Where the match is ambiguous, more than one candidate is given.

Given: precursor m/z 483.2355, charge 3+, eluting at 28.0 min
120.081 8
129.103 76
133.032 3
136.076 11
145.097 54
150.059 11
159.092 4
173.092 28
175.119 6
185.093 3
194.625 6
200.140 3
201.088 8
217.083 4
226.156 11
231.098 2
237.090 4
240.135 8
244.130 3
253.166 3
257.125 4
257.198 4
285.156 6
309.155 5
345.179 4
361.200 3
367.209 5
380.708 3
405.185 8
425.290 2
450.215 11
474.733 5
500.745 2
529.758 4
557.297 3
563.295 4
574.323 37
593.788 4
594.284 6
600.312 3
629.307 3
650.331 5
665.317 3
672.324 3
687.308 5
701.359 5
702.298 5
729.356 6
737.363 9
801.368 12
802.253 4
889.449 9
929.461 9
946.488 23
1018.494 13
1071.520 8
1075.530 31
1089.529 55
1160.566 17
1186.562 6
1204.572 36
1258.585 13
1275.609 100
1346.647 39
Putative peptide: TAAEEKEDGRRW [very strong]
Intensity explained: 54%; Bond coverage: 8 of 11; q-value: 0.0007; Observed mass: 1446.685 Da
Peaks accounted for: {"145.097": "a2", "159.092": "W immonium", "173.092": "b2", "201.088": "int(AE)", "244.130": "b3", "345.179": "y5^2", "361.200": "y2", "529.758": "y8-NH3^2", "557.297": "y4-NH3", "574.323": "y4", "593.788": "y9-H2O^2", "629.307": "y10-H2O^2", "665.317": "y11-NH3^2", "672.324": "y5-NH3", "801.368": "y6-NH3", "929.461": "y7-NH3", "946.488": "y7", "1075.530": "y8", "1186.562": "y9-H2O", "1204.572": "y9", "1258.585": "y10-NH3", "1275.609": "y10", "1346.647": "y11"}

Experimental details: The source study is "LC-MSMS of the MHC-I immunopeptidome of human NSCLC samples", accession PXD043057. The sample was sourced from Homo sapiens. Experimental condition: material: lung tumor tissue; clinical group: non-small cell lung carcinoma; extract: MHC class I immunoprecipitation (W6/32), eluted peptides. Which protease was used? None; the peptides were measured undigested. MS instrument: orbitrap.